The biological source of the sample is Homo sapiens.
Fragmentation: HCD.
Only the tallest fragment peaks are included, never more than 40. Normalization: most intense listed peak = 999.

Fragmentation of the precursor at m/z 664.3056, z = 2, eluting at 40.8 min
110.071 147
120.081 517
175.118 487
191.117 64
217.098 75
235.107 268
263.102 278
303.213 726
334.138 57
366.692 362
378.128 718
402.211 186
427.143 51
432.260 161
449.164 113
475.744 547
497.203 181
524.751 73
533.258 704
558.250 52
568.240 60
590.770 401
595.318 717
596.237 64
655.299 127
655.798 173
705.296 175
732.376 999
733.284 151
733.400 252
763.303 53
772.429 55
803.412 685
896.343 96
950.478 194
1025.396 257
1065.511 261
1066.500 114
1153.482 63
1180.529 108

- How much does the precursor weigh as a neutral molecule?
  Mass (neutral) 1326.597 Da, computed as (m/z − 1.00728) × 2.

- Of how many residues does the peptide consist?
  Residues: 10.

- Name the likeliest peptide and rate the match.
  FDDFAHYEKR
Reliability: 99%

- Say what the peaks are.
  y1: 175.12
y2: 303.21
y4: 595.32
y5: 732.38
y5 2+: 366.69
y6: 803.41
y6 2+: 402.21
y7: 950.48
y7 2+: 475.74
y8: 1065.51
y8 2+: 533.26
y9: 1180.53
y9 2+: 590.77
b2: 263.10
b3: 378.13
b5: 596.24
b6: 733.28
b8: 1025.40
b9: 1153.48
b9-H2O 2+: 568.24
a2: 235.11
a6: 705.30
parent-H2O 2+: 655.30
parent-NH3 2+: 655.80
DFA internal: 334.14
DDFA internal: 449.16
immonium H: 110.07
immonium F: 120.08

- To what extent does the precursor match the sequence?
  The computed m/z is 664.3069; the error is therefore -2.0 ppm.

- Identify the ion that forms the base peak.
  It is y5 at m/z 732.376: the last 5 residues (HYEKR), charge 1+.